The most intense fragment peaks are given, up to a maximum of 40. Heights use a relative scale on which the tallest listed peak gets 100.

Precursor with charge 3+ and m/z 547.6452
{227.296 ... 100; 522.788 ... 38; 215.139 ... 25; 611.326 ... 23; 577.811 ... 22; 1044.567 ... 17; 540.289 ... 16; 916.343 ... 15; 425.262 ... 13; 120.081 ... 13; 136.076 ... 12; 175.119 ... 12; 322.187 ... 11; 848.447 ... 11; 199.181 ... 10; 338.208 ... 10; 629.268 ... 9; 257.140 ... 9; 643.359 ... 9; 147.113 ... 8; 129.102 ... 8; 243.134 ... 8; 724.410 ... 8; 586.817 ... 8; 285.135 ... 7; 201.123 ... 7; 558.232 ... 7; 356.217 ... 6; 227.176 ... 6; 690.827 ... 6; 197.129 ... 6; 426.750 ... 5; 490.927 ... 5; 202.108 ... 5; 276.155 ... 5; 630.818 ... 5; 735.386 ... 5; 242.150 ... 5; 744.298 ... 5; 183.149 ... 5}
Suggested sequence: ELLLQPVTISRN[Deamidated]EK
Assignment confidence: 95%
Not ruled out: none
Modifications: deamidation on N12 | Calculated mass: 1639.9145 Da | Precursor mass error: -0.4 ppm | Backbone bonds with an ion: 7 of 13 | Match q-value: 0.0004 | From protein: Actin-related protein 2/3 complex subunit 4 (ARPC4, P59998) | Location: 45-58
Annotated peaks:
{227.296 ... 100 "?"; 522.788 ... 38 "y9++"; 215.139 ... 25 "a2"; 611.326 ... 23 "?"; 577.811 ... 22 "y10-H2O++"; 1044.567 ... 17 "y9"; 540.289 ... 16 "?"; 916.343 ... 15 "?"; 425.262 ... 13 "?"; 120.081 ... 13 "?"; 136.076 ... 12 "?"; 175.119 ... 12 "?"; 322.187 ... 11 "?"; 848.447 ... 11 "y7"; 199.181 ... 10 "?"; 338.208 ... 10 "b3-H2O"; 629.268 ... 9 "?"; 257.140 ... 9 "?"; 643.359 ... 9 "y11++"; 147.113 ... 8 "y1"; 129.102 ... 8 "y1-H2O"; 243.134 ... 8 "b2"; 724.410 ... 8 "?"; 586.817 ... 8 "y10++"; 285.135 ... 7 "?"; 201.123 ... 7 "?"; 558.232 ... 7 "?"; 356.217 ... 6 "b3"; 227.176 ... 6 "?"; 690.827 ... 6 "?"; 197.129 ... 6 "?"; 426.750 ... 5 "?"; 490.927 ... 5 "?"; 202.108 ... 5 "?"; 276.155 ... 5 "y2"; 630.818 ... 5 "?"; 735.386 ... 5 "?"; 242.150 ... 5 "?"; 744.298 ... 5 "?"; 183.149 ... 5 "?"}

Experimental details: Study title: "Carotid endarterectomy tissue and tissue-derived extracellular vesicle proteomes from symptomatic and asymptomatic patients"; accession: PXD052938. Origin (species): Homo sapiens. Tissue was pulverised and extracted in RIPA buffer. EVs were isolated by collagenase digestion, size exclusion chromatography and density gradient ultracentrifugation. Digestion used the PreOmics iST kit (Lys-C/trypsin). Label-free LC-MS/MS was run on an Orbitrap Exploris 480. Protease: trypsin. Instrument: Orbitrap Exploris 480, HCD.